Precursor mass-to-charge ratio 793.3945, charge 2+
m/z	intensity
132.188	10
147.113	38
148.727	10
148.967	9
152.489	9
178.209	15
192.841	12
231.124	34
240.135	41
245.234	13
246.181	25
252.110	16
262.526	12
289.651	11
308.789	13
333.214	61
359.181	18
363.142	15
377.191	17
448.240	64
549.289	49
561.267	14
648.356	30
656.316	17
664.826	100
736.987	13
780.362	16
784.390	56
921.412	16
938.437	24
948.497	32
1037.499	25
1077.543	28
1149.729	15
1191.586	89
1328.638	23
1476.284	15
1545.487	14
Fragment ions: 147.113 = y1, 240.135 = b2-H2O, 246.181 = y2, 252.110 = HN internal, 333.214 = y3, 377.191 = b3-H2O, 448.240 = y4, 549.289 = y5, 561.267 = b10-NH3 2+, 648.356 = y6, 656.316 = y12-NH3 2+, 664.826 = y12 2+, 784.390 = precursor-H2O 2+, 921.412 = b8-NH3, 938.437 = b8, 948.497 = y9, 1037.499 = b9, 1077.543 = y10, 1191.586 = y11, 1328.638 = y12
Peptide call: EKHNESNVVTN(deam)SVK
Estimated confidence: 99%
Other contenders: nothing close
Monoisotopic mass: 1584.7744 Da
Mass error: +0.1 ppm
Protein: Uncharacterized protein (Fjoh_0601, A5FMD1)
Residues: 1226-1239
Taxon: Flavobacterium johnsoniae
Measured neutral mass: 1584.774 Da

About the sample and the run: Species: Flavobacterium johnsoniae UW101. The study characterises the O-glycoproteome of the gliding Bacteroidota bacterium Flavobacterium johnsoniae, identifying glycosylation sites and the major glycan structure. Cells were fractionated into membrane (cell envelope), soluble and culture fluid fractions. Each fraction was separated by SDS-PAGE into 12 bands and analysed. The sample: strain: UW101; extract: SDS-PAGE gel bands, trypsin digest. The peptides result from digestion with trypsin. The experiment used Orbitrap Fusion Lumos as its mass spectrometer.